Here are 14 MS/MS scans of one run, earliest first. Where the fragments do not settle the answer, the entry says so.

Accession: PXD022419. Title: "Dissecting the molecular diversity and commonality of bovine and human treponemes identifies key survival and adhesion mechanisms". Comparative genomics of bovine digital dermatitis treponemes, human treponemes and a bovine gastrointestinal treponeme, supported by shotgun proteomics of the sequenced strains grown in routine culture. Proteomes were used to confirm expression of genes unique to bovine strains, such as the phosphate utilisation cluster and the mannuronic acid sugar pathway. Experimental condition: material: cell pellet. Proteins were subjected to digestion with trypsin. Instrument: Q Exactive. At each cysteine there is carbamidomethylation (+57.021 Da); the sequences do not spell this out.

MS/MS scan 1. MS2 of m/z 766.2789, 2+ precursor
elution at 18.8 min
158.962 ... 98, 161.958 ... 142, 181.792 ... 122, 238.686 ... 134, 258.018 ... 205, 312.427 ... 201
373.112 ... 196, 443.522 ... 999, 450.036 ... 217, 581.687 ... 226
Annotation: none made
Peptide call: unknown

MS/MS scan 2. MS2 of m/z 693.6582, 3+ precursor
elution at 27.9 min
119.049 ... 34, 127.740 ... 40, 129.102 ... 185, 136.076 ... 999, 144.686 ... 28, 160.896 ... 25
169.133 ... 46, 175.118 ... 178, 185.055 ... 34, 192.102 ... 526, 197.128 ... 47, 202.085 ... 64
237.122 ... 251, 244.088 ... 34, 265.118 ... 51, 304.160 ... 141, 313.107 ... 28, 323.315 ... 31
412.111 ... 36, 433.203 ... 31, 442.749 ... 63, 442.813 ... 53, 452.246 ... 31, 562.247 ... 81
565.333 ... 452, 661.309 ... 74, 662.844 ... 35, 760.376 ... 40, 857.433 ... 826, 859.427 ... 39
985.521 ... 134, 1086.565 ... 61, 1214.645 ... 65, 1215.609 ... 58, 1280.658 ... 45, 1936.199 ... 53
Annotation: 175.118: y1 +R, 304.160: y2 +E, 433.203: y3 +E, 562.247: y4 +E, 661.309: y5 +V, 760.376: y6 +V, 857.433: y7 +P, 985.521: y8 +K, 1086.565: y9 +T, 1214.645: y10 +Q, 265.118: b2 +YT, 662.844: y11-H2O++, 237.122: a2, 169.133: int(PV-CO), 197.128: int(PV), 136.076: Imm-Y
Peptide call: YTNNENQQTKPVVEEER isolated at M+1 [high]

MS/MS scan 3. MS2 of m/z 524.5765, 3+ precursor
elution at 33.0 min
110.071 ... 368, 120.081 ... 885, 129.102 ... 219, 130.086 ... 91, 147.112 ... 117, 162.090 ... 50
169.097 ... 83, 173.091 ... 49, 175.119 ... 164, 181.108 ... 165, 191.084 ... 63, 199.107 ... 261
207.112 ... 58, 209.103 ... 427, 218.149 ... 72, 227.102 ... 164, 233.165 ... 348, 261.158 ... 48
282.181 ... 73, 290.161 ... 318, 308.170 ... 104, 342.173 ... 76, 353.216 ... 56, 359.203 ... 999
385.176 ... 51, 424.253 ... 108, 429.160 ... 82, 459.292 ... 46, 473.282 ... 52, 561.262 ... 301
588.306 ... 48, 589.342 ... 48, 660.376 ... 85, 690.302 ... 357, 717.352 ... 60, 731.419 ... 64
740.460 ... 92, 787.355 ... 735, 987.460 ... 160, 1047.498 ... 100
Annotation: none made
Peptide call: no reliable match

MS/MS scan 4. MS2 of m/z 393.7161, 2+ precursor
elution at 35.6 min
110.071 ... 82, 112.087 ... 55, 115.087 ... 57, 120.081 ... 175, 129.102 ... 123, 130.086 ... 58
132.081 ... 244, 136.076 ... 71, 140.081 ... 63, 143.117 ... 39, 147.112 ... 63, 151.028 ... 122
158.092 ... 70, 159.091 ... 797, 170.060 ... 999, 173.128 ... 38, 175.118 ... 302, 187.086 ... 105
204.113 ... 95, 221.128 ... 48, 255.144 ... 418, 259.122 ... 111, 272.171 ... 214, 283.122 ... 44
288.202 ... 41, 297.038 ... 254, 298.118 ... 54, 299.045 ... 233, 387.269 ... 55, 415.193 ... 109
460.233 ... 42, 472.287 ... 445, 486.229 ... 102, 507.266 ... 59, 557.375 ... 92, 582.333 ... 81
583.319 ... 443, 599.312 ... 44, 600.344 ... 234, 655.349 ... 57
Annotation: 175.118: y1 +R, 272.171: y2 +P, 600.344: y6, 158.092: y1-NH3, 255.144: y2-NH3, 582.333: y6-H2O, 583.319: y6-NH3, 112.087: Imm-R-NH3, 159.091: Imm-W
Peptide call: WLASGPR [low]
Apparently also in the isolation window: REEALAAFNR, 3+, precursor 392.87. Ions: 415.193: b3, 486.229: b4, 507.266: y4, 599.312: b5

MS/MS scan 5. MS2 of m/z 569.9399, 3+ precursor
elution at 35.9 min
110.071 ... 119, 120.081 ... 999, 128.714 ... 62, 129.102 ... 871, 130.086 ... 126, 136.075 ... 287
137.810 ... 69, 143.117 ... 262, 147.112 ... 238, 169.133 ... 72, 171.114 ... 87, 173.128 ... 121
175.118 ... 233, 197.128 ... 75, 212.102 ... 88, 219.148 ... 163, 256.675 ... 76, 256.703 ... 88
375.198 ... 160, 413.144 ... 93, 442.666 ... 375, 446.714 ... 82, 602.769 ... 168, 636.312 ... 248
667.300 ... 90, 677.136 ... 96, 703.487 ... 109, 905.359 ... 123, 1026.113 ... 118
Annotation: 175.118: y1 +R, 375.198: y3 +AE, 636.312: y5 +NF, 602.769: y11++, 219.148: a2, 120.081: Imm-F
Peptide call: VFKEPNANGDNFAER [high]

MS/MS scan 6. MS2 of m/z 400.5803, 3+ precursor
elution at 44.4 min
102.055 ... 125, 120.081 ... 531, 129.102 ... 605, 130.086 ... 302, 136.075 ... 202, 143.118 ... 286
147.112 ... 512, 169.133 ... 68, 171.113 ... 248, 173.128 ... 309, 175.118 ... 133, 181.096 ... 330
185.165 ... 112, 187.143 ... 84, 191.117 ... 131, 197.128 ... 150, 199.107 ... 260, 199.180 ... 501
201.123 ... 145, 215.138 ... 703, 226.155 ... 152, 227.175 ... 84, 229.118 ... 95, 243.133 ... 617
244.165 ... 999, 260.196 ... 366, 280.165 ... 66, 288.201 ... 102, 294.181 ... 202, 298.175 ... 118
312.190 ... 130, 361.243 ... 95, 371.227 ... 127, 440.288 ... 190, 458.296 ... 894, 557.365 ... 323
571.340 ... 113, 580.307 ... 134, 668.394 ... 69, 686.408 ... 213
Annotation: none made
Peptide call: not identified

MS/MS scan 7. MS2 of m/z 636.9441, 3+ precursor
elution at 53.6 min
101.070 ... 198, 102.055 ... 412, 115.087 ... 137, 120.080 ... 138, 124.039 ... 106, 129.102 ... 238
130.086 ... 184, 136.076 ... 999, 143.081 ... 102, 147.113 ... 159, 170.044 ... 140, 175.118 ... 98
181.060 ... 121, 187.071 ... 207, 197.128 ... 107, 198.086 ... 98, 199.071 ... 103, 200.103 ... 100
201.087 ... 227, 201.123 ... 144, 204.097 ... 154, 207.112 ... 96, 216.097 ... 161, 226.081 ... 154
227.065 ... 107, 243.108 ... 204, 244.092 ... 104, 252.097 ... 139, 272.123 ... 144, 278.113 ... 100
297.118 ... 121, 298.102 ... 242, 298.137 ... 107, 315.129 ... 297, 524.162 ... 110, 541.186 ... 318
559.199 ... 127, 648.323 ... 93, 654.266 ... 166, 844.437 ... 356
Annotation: 204.097: y2 +NA, 559.199: b5, 187.071: y2-NH3, 315.129: y3-NH3, 227.065: b2-H2O, 298.102: b3-H2O, 541.186: b5-H2O, 654.266: b6-H2O, 102.055: a1, 115.087: int(AA-CO), 143.081: int(AA), 198.086: int(QS-H2O), 200.103: int(AQ), 201.087: int(AE), 216.097: int(QS), 243.108: int(NQ), 244.092: int(QD), 272.123: int(AAE), 278.113: int(YN), 101.070: Imm-Q, 136.076: Imm-Y
Peptide call: EDAQDIAAEAAYNQSQNA [low]

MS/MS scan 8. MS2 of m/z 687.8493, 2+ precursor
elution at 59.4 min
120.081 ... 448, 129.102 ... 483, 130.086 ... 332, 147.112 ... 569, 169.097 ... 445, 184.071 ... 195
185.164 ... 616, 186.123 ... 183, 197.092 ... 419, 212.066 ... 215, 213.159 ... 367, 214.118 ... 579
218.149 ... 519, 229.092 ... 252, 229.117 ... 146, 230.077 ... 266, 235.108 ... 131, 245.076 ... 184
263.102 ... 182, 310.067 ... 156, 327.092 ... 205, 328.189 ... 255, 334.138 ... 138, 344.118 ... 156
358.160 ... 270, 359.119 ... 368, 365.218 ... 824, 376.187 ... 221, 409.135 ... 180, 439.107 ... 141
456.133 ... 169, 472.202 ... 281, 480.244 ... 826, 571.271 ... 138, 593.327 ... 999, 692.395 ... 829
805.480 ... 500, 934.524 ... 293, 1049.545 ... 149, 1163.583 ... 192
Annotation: none made
Peptide call: no confident match

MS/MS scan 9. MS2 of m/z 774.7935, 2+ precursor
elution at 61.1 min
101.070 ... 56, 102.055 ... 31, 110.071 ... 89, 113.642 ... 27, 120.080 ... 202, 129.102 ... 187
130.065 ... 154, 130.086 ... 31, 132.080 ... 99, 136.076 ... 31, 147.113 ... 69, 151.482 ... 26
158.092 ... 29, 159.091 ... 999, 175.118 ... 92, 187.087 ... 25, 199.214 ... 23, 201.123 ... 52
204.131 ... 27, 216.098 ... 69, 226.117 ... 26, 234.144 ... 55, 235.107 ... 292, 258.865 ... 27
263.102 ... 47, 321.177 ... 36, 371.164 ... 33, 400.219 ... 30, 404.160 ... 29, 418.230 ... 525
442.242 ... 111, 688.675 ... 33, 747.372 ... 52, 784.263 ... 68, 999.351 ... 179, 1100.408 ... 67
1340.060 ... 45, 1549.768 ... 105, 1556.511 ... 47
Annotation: none made
Peptide call: no peptide assigned

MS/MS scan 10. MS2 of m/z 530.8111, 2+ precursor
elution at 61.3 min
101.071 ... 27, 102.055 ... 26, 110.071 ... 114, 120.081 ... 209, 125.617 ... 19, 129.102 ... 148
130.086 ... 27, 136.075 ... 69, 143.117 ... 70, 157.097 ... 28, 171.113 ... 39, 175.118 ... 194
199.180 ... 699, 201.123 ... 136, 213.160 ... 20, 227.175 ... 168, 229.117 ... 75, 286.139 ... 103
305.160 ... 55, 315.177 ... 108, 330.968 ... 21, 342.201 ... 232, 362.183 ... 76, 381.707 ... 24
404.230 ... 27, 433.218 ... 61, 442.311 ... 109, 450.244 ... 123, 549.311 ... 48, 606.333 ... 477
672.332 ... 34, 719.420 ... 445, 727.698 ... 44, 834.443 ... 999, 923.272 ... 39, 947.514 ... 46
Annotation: none made
Peptide call: no reliable match

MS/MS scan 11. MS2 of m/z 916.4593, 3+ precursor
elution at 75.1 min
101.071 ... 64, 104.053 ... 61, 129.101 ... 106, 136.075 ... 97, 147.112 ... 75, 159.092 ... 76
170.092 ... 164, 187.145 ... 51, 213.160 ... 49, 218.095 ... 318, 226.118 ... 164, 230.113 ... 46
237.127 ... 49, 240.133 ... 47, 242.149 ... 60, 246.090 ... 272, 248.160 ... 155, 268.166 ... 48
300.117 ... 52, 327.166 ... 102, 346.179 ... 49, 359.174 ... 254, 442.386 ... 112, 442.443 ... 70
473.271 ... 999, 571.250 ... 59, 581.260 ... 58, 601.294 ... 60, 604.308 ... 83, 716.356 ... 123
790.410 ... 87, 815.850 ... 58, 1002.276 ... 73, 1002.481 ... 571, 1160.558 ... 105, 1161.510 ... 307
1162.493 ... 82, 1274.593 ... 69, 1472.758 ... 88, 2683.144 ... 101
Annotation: none made
Peptide call: unassigned
Several fragments fit a peptide of similar m/z: NMITGAAQMDGAILVVSAPDSVMPQTK, 3+, precursor 915.79. Ions: 147.112: y1, 246.090: b2, 248.160: y2, 359.174: b3, 473.271: y4, 790.410: y7, 1160.558: y11, 1161.510: b12, 1274.593: b13

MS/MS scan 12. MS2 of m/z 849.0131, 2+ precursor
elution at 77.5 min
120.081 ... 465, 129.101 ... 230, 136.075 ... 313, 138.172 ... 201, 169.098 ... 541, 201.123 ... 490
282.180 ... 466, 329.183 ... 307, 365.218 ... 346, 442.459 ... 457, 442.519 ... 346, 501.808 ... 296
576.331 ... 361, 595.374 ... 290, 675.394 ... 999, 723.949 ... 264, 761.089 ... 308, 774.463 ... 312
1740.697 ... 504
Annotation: 576.331: y6, 675.394: y7 +V, 774.463: y8 +V, 329.183: b4, 129.101: y1-H2O, 282.180: int(PAL)
Peptide call: AGLSPALTVLVVTTGGLK [low]

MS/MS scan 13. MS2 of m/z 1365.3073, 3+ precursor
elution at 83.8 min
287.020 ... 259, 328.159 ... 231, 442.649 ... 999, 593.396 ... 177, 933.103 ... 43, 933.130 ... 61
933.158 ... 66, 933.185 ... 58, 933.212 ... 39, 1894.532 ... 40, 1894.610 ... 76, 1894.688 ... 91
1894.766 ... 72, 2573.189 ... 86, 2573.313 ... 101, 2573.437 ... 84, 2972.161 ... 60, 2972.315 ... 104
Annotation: none made
Peptide call: not identified

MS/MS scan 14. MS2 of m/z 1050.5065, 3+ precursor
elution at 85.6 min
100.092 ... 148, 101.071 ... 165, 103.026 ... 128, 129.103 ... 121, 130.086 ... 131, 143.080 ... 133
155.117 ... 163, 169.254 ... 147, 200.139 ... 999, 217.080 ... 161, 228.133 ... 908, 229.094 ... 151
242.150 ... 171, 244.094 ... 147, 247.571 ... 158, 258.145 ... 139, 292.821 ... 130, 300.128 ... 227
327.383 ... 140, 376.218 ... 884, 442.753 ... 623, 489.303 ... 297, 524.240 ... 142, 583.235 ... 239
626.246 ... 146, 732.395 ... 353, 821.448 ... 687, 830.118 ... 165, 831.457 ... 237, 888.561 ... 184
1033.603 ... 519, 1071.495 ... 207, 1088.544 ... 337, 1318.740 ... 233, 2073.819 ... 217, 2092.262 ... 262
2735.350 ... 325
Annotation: 376.218: y3 +TQK, 489.303: y4 +I, 732.395: y6 +NE, 831.457: y7 +V, 1088.544: y9 +QE, 228.133: b2 +NI, 129.103: y1-H2O, 130.086: y1-NH3, 258.145: y2-NH3, 200.139: a2, 217.080: int(TD), 229.094: int(NN), 242.150: int(QI), 244.094: int(NE), 300.128: int(NNA), 101.071: Imm-Q
Peptide call: NITDSMTEMASGAVQINNAIQEVNEITQK [low]